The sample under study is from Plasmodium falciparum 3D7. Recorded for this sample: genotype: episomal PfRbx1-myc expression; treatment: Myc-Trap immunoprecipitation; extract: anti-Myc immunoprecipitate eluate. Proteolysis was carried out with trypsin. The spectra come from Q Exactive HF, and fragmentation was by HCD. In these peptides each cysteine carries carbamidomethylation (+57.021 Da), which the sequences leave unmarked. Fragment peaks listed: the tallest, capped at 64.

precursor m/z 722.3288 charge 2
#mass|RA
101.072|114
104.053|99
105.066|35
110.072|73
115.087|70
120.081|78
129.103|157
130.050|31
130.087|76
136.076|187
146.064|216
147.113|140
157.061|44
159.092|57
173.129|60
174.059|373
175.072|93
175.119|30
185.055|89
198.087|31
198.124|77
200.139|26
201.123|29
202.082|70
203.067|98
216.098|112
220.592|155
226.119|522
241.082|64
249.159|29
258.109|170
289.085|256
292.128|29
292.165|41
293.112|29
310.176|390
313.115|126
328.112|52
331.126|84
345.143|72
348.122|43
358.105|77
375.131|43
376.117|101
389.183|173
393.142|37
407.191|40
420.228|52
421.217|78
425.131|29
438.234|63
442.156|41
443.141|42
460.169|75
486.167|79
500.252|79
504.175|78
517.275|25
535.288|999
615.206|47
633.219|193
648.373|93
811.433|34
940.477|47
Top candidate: (ac)-MDSQEYIPQYK, 0.99
Cleavages seen: 10 of 10
From protein: GTP-binding nuclear protein Ran (P38545)
Precursor neutral mass: 1442.643 Da
Peaks accounted for: 147.113 -> y1; 310.176 -> y2; 438.234 -> y3; 535.288 -> y4; 648.373 -> y5; 811.433 -> y6; 940.477 -> y7; 174.059 -> b1; 289.085 -> b2; 376.117 -> b3; 504.175 -> b4; 633.219 -> b5; 129.103 -> y1-H2O; 130.087 -> y1-NH3; 292.165 -> y2-H2O; 420.228 -> y3-H2O; 517.275 -> y4-H2O; 358.105 -> b3-H2O; 486.167 -> b4-H2O; 615.206 -> b5-H2O; 146.064 -> a1; 348.122 -> a3; 175.072 -> internal DS-CO; 185.055 -> internal DS-H2O; 198.087 -> internal SQ-H2O; 198.124 -> internal PQ-CO; 203.067 -> internal DS; 216.098 -> internal SQ; 226.119 -> internal PQ; 258.109 -> internal QE; 292.128 -> internal QY; 293.112 -> internal EY; 313.115 -> internal DSQ-H2O; 331.126 -> internal DSQ; 345.143 -> internal SQE; 389.183 -> internal PQY; 460.169 -> internal DSQE; 101.072 -> Imm-Q; 104.053 -> Imm-M; 136.076 -> Imm-Y